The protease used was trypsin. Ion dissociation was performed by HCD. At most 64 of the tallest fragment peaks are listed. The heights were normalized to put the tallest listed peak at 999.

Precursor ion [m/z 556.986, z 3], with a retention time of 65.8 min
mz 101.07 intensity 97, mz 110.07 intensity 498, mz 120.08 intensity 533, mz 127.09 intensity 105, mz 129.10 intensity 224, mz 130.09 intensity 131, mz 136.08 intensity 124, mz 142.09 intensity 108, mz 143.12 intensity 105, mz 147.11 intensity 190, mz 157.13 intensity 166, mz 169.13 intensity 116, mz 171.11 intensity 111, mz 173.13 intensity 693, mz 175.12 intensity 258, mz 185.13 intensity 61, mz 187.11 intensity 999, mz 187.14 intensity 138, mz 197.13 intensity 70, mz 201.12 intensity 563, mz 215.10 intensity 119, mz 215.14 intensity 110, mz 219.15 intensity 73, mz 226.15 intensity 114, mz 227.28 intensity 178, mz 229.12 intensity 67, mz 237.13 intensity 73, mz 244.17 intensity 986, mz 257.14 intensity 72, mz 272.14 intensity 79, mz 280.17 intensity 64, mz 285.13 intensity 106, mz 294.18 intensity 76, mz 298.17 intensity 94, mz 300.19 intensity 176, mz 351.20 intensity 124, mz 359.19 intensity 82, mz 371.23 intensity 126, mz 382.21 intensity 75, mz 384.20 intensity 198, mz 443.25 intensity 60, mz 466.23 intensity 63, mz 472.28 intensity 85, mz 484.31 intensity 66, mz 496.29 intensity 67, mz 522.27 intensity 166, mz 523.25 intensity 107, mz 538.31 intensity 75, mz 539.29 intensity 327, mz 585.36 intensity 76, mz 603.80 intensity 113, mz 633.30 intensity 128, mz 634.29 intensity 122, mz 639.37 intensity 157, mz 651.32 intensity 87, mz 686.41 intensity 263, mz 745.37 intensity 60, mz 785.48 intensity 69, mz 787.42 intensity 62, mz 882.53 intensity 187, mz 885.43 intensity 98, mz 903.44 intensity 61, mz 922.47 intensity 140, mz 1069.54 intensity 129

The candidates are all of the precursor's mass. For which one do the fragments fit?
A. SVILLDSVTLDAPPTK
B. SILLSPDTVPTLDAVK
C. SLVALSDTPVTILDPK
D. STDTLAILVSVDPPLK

C. Matches (b and y ions) = 3 for A, 3 for B, 13 for C and 1 for D.

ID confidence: 99%
Peak identities:
mz,ion
129.10,y1-H2O+
130.09,y1-NH3+
147.11,y1+
173.13,a2+
201.12,b2+
226.15,y2-H2O+
244.17,y2+
280.17,TPV-H2O internal
298.17,TPV internal
300.19,b3+
359.19,y3+
371.23,b4+
443.25,TILD internal
472.28,y4+
484.31,b5+
585.36,y5+
639.37,PVTILD internal
686.41,y6+
785.48,y7+
787.42,b8+
882.53,y8+